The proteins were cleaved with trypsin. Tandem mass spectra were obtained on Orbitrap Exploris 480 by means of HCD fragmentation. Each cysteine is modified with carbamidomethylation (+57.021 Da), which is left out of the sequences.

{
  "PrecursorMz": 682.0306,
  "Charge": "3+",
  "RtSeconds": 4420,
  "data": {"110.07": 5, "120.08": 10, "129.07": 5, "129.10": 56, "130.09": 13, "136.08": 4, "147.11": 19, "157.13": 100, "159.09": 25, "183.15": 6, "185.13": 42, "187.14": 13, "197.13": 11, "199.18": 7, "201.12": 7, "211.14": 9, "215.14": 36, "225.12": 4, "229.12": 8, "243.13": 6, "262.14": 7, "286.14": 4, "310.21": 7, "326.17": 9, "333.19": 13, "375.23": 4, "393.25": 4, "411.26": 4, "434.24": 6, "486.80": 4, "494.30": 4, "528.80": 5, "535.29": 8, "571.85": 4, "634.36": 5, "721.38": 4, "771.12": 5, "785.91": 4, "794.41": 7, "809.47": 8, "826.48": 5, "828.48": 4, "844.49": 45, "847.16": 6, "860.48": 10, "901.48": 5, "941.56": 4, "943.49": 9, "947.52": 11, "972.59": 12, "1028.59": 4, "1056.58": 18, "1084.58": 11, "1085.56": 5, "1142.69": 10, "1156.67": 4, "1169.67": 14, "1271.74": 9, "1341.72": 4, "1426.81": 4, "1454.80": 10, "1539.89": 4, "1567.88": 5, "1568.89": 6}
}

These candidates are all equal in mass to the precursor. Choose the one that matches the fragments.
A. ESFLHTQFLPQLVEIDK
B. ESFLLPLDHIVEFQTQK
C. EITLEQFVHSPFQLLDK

C fits best. Looking at matched b and y ions, we get 5 for A, 2 for B and 9 for C.

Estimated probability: 99%
Fragment annotation:
* 110.07 = imm H
* 120.08 = imm F
* 129.10 = y_1-H2O
* 130.09 = y_1-NH3
* 147.11 = y_1
* 215.14 = a_2
* 225.12 = b_2-H2O
* 243.13 = b_2
* 262.14 = y_2
* 326.17 = b_3-H2O
* 375.23 = y_3
* 721.38 = y_12-NH3++
* 785.91 = y_13-NH3++
* 794.41 = y_13++
* 860.48 = y_7
* 901.48 = y_15++
* 947.52 = y_8
* 1084.58 = y_9
Looks chimeric with: ALLDGTVFRAPVLVEGIKPLVTTWK/4 at m/z 681.65, with b_2 185.13, y_2 333.19, y_3 434.24, y_4 535.29, y_5 634.36, y_7 844.49, y_8 972.59, y_10 1142.69, y_11 1271.74